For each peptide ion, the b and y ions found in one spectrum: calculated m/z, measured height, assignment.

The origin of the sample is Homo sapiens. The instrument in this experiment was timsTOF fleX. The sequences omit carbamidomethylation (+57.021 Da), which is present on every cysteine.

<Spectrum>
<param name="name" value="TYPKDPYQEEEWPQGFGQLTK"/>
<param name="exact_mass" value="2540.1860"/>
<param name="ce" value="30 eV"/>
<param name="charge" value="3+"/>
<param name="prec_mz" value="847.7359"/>
<mz_array>248.160 265.118 361.245 433.208 488.267 546.325 581.306 626.280 645.828 690.801 693.393 702.346 750.414 774.870 783.841 838.899 865.409 878.473 896.397 968.957 975.526 998.442 1090.982 1139.045 1147.524 1161.605 1198.047 1251.553 1290.648 1380.595</mz_array>
<intensity_array>37 46 36 41 61 67 63 82 45 41 28 34 8 27 91 46 74 21 100 21 75 43 46 43 36 33 17 43 42 38</intensity_array>
<label>"y2" "b2" "y3" "b7++" "y9++" "y5" "y10++" "b10++" "y11++" "b11++" "y6" "b6" "y7" "y13++" "b12++" "y14++" "b7" "y8" "b14++" "y16++" "y9" "b16++" "b18++" "y19++" "b19++" "y10" "b20++" "b10" "y11" "b11"</label>
</Spectrum>

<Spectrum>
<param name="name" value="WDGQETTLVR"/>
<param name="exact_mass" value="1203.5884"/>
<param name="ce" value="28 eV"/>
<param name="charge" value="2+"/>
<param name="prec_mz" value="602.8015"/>
<mz_array>359.135 387.271 487.194 488.319 589.367 616.236 717.284 718.409 818.332 846.468 903.489 1018.516 1030.484</mz_array>
<intensity_array>99 88 100 71 45 27 64 82 41 45 73 24 59</intensity_array>
<label>"b3" "y3" "b4" "y4" "y5" "b5" "b6" "y6" "b7" "y7" "y8" "y9" "b9"</label>
</Spectrum>

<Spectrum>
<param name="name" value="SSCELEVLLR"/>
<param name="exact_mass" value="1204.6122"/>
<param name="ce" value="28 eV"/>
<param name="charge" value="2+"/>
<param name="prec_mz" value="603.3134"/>
<mz_array>288.203 401.287 464.145 500.355 577.229 629.398 706.271 742.482 805.340 871.525 918.424 1031.508 1031.555</mz_array>
<intensity_array>41 39 50 28 72 100 28 60 30 98 28 8 37</intensity_array>
<label>"y2" "y3" "b4" "y4" "b5" "y5" "b6" "y6" "b7" "y7" "b8" "b9" "y8"</label>
</Spectrum>

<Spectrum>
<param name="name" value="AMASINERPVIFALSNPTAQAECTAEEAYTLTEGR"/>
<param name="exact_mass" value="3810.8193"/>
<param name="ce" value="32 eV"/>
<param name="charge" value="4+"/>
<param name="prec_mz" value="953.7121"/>
<mz_array>361.183 462.231 520.256 575.315 670.820 676.362 700.871 750.835 757.413 800.929 839.426 857.951 910.463 992.520 1039.505 1049.473 1056.549 1150.011 1156.589 1168.548 1182.630 1236.604 1239.585 1287.128 1340.633 1500.663</mz_array>
<intensity_array>65 78 55 91 85 68 70 100 64 55 40 55 31 46 36 55 79 41 38 49 18 68 10 53 13 34</intensity_array>
<label>"y3" "y4" "y9++" "y5" "y12++" "y6" "b13++" "y13++" "b14++" "b15++" "y7" "b16++" "y8" "b19++" "y9" "y19++" "b20++" "y21++" "b22++" "y10" "b11" "b23++" "y11" "b24++" "y12" "y13"</label>
</Spectrum>

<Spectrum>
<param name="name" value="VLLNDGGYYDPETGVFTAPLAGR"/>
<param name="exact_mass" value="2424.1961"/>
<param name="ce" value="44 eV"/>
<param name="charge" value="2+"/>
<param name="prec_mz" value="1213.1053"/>
<mz_array>513.314 555.314 584.352 612.335 669.357 685.399 832.420 832.468 931.536 995.483 1089.605 1110.510 1315.700 1336.606 1430.727</mz_array>
<intensity_array>69 52 52 28 71 100 26 85 37 40 32 85 64 37 38</intensity_array>
<label>"y5" "b5" "y6" "b6" "b7" "y7" "b8" "y8" "y9" "b9" "y11" "b10" "y13" "b12" "y14"</label>
</Spectrum>

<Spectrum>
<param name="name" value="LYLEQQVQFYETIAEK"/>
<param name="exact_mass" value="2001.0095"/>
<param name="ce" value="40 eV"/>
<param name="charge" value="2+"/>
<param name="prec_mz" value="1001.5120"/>
<mz_array>277.155 347.193 460.277 519.281 561.324 647.340 690.367 775.398 853.430 874.467 1000.499 1002.525 1128.557 1149.594 1227.626 1441.700 1483.743</mz_array>
<intensity_array>77 100 86 74 81 74 79 47 34 74 97 79 51 15 14 32 92</intensity_array>
<label>"b2" "y3" "y4" "b4" "y5" "b5" "y6" "b6" "y7" "b7" "y8" "b8" "y9" "b9" "y10" "b11" "y12"</label>
</Spectrum>

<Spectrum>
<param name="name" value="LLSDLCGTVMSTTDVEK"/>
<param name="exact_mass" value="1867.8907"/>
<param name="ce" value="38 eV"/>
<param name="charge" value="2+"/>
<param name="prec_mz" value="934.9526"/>
<mz_array>429.234 542.318 692.346 702.349 779.378 860.418 1110.535 1167.556 1440.671</mz_array>
<intensity_array>57 39 13 100 47 96 28 24 63</intensity_array>
<label>"b4" "b5" "y6" "b6" "y7" "b8" "y10" "y11" "y13"</label>
</Spectrum>

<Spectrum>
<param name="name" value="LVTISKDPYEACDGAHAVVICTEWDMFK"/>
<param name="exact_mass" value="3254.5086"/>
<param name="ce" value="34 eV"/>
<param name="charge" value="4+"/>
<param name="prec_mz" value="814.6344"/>
<mz_array>294.181 363.668 540.249 558.728 573.806 726.328 757.445 775.364 810.882 854.498 855.371 914.930 956.418 1013.999 1019.945 1055.463 1070.541 1116.449 1229.533 1265.601</mz_array>
<intensity_array>26 63 39 60 67 62 9 45 100 27 27 50 7 17 41 43 64 19 43 32</intensity_array>
<label>"y2" "y5++" "y4" "y8++" "b10++" "y5" "b7" "b14++" "b15++" "b8" "y6" "b17++" "y7" "b19++" "y17++" "y18++" "b20++" "y8" "y9" "b23++"</label>
</Spectrum>

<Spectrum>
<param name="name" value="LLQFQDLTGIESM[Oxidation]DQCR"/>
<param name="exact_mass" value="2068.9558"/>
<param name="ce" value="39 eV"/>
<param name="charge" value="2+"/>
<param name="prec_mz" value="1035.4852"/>
<mz_array>463.208 502.302 578.235 630.361 745.388 812.303 858.472 941.345 959.520 1016.541 1111.451 1129.625 1212.498</mz_array>
<intensity_array>86 25 28 70 27 87 100 48 52 63 13 83 21</intensity_array>
<label>"y3" "b4" "y4" "b5" "b6" "y6" "b7" "y7" "b8" "b9" "y9" "b10" "y10"</label>
</Spectrum>

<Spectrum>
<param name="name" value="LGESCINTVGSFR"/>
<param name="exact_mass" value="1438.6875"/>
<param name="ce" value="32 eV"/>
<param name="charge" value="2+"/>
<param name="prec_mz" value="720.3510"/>
<mz_array>300.155 387.187 409.219 466.241 547.218 565.309 660.302 666.357 774.345 780.400 875.393 893.484 974.461 1031.483 1053.515 1140.547 1269.589 1326.611</mz_array>
<intensity_array>59 72 10 52 47 74 32 63 24 100 25 45 20 45 36 49 25 32</intensity_array>
<label>"b3" "b4" "y3" "y4" "b5" "y5" "b6" "y6" "b7" "y7" "b8" "y8" "b9" "b10" "y9" "y10" "y11" "y12"</label>
</Spectrum>

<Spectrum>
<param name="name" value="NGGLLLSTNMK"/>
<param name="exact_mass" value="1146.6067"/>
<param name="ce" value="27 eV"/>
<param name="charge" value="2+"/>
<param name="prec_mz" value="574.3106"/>
<mz_array>342.177 693.360 806.444 919.528 1033.571</mz_array>
<intensity_array>100 32 71 75 77</intensity_array>
<label>"b4" "y6" "y7" "y8" "y10"</label>
</Spectrum>

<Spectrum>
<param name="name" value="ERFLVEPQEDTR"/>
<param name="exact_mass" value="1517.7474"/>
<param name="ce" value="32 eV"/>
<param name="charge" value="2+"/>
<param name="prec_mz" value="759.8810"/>
<mz_array>546.303 645.372 745.348 774.414 874.390 973.458</mz_array>
<intensity_array>81 80 13 67 100 13</intensity_array>
<label>"b4" "b5" "y6" "b6" "y7" "y8"</label>
</Spectrum>

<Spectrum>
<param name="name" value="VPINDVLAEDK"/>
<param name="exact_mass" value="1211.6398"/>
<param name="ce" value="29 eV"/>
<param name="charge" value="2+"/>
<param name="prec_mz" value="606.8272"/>
<mz_array>262.140 539.282 575.304 674.372 751.435 789.399 903.442 1016.526 1066.542 1113.579</mz_array>
<intensity_array>78 91 96 35 100 78 63 90 54 74</intensity_array>
<label>"y2" "b5" "y5" "y6" "b7" "y7" "y8" "y9" "b10" "y10"</label>
</Spectrum>

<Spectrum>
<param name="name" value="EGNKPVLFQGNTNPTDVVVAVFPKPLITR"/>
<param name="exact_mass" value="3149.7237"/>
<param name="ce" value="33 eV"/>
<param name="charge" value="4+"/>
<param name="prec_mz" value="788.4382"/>
<mz_array>301.114 369.711 443.245 535.785 571.358 592.807 599.388 625.330 643.330 670.427 700.352 719.961 738.414 777.474 824.535 876.525 885.483 933.546 971.604 984.070 1013.541 1069.602 1070.563 1070.672 1133.631 1141.709 1184.606 1240.778 1285.654</mz_array>
<intensity_array>16 57 52 26 36 30 33 38 32 57 64 36 23 20 12 100 40 47 20 37 31 35 24 23 26 18 24 27 14</intensity_array>
<label>"b3" "b7++" "b8++" "b10++" "y10++" "b11++" "y5" "b6" "b12++" "y12++" "b13++" "y13++" "b7" "y14++" "y7" "y16++" "b8" "y17++" "y8" "y18++" "b9" "y20++" "b10" "y9" "y21++" "y10" "b11" "y11" "b12"</label>
</Spectrum>